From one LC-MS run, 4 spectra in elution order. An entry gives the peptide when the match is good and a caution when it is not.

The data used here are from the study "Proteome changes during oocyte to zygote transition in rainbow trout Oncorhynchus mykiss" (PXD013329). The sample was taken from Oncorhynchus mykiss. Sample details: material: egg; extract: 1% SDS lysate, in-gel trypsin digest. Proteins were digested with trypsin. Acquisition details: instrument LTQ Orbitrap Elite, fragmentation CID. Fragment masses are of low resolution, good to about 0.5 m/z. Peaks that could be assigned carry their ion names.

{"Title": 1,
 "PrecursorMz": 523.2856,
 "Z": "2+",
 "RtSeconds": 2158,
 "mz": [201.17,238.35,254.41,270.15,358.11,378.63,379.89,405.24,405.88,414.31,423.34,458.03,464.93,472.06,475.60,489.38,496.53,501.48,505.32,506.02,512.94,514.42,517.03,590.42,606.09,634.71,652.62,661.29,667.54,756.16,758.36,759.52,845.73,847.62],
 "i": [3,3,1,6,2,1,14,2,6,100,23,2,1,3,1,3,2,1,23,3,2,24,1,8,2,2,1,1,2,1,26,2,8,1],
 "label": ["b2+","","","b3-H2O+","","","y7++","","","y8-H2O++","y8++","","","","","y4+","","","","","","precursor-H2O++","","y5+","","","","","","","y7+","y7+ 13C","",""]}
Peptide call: LSSPATLNSR (85%)
Intensity explained: 74%
Bond coverage: 4 of 9

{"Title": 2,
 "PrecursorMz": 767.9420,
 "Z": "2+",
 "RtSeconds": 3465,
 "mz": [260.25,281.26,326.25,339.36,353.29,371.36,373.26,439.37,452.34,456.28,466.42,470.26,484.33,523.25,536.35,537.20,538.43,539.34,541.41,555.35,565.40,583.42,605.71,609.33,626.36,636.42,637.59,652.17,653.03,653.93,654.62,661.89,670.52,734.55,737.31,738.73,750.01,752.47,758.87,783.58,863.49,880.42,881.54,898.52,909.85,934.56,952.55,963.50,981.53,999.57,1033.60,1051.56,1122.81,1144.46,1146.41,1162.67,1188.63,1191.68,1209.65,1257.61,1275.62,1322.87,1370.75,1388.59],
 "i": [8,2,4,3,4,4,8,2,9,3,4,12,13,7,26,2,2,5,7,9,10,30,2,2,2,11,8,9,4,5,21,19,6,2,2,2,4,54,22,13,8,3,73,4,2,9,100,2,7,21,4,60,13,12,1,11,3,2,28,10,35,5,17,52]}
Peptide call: unknown

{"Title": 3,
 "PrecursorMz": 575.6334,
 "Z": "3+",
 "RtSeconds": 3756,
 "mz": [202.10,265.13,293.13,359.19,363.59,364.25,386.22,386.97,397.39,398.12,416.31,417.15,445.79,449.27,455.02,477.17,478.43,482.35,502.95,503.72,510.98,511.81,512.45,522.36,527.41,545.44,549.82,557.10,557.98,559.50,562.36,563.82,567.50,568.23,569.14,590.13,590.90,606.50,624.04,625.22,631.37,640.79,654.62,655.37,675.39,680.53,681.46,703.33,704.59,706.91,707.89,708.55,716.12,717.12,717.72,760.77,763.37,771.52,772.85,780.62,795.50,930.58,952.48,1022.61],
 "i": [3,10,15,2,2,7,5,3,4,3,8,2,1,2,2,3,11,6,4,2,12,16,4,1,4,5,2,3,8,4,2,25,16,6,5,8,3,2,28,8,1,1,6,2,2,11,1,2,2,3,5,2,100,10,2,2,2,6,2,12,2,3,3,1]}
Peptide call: not identified

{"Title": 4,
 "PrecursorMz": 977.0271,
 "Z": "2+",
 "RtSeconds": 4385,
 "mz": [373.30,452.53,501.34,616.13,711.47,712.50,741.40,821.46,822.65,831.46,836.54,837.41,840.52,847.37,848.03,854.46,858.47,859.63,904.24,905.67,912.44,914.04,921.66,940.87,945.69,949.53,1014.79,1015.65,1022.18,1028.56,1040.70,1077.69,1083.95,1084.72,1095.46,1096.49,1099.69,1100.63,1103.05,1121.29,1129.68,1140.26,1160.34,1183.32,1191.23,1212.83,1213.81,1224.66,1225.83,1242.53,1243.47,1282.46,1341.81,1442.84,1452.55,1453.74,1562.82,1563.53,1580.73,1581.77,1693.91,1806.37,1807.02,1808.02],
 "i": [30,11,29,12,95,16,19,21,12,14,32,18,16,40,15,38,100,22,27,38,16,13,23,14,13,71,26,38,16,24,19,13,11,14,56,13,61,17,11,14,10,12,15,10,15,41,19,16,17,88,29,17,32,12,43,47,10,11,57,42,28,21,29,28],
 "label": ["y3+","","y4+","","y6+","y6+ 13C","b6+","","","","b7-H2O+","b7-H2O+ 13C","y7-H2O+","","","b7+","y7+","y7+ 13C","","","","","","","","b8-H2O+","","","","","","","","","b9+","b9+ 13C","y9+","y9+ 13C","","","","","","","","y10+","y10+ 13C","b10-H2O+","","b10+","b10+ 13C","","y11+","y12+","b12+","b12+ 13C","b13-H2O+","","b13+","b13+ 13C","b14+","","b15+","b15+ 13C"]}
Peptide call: YEFATEILQM(+15.99)PIQLLK (99%)
Intensity explained: 67%
Bond coverage: 10 of 15